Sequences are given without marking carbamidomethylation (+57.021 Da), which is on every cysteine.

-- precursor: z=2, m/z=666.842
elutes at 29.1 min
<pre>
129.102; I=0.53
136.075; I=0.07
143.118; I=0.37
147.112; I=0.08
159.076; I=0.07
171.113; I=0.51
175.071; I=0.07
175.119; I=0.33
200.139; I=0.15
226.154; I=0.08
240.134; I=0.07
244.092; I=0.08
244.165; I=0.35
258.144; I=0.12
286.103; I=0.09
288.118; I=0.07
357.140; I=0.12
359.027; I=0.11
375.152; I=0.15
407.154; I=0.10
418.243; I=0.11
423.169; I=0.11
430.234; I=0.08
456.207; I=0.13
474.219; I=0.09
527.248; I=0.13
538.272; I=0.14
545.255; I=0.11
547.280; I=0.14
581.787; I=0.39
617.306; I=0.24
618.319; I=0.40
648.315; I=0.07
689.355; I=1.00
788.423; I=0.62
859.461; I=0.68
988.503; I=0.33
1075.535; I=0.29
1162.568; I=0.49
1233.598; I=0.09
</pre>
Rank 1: VASSEAVAAEKDR, probability 99%
Modified residues: none
Calculated mass: 1331.6681 Da
Explained intensity: 79%
From protein: Rab11 family-interacting protein 5 (Rab11fip5, Q8R361)
Location: 437-449
Neutral mass: 1331.669 Da
Termini: one end was not made by the enzyme
Order not fixed by the main ion series: K11-D12
Assigned peaks: a2 143.118; internal-AS 159.076; b2 171.113; internal-SS 175.071; y1 175.119; b3-H2O 240.134; b3 258.144; internal-SEA 288.118; internal-ASSE 375.152; y3 418.243; y8(2+) 430.234; b5-H2O 456.207; b5 474.219; b6-H2O 527.248; y10(2+) 538.272; b6 545.255; y4 547.280; y11(2+) 581.787; y12(2+) 617.306; y5 618.319; y6 689.355; y7 788.423; y8 859.461; y9 988.503; y10 1075.535; y11 1162.568; y12 1233.598

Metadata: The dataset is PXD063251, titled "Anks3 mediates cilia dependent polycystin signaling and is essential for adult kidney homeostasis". The sample under study is from Mus musculus. Anti-Anks3 immunoprecipitation with Protein G magnetic beads; SDS-PAGE, 75 kDa band excised, in-gel reduction, alkylation and trypsin digestion; nanoACQUITY C18 nanoLC, Orbitrap HCD MS/MS, label-free quantitation, triplicate injections. Experimental condition: strain: Pkd1 flox/flox; Pax8rtTA; TetOCre; material: primary kidney cell culture; extract: anti-Anks3 immunoprecipitate, 75 kDa gel band. For digestion, trypsin was used. Source instrument: Q Exactive Plus.